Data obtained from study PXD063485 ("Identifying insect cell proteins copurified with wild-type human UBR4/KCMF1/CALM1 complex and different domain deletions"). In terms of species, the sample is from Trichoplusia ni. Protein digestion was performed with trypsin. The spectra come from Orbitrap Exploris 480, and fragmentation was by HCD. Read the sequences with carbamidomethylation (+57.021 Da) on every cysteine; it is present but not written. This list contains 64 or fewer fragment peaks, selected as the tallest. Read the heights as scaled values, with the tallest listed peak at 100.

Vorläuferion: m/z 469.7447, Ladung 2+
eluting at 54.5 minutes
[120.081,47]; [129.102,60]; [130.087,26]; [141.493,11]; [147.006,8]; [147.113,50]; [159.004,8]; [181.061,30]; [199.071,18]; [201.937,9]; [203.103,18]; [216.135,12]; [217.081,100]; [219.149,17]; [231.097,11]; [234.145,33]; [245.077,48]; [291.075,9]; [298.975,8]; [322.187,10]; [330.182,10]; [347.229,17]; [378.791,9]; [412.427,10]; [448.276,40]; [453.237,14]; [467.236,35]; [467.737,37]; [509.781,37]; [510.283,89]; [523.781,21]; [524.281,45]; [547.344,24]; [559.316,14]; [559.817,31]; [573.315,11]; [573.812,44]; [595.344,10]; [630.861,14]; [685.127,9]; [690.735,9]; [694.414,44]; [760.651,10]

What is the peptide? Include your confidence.
DEFVTLSK (firm)

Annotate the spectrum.
120.08: immonium F, 129.10: y1-H2O, 130.09: y1-NH3, 147.11: y1, 216.14: y2-H2O, 217.08: a2, 234.15: y2, 245.08: b2, 347.23: y3, 448.28: y4, 547.34: y5, 694.41: y6

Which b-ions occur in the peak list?
b2.

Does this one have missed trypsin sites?
No, none.

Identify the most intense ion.
Assignment for m/z 217.081: a2, i.e. the first 2 residues (DE), charge 1+, minus CO.

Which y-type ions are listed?
y1, y2, y3, y4, y5 and y6.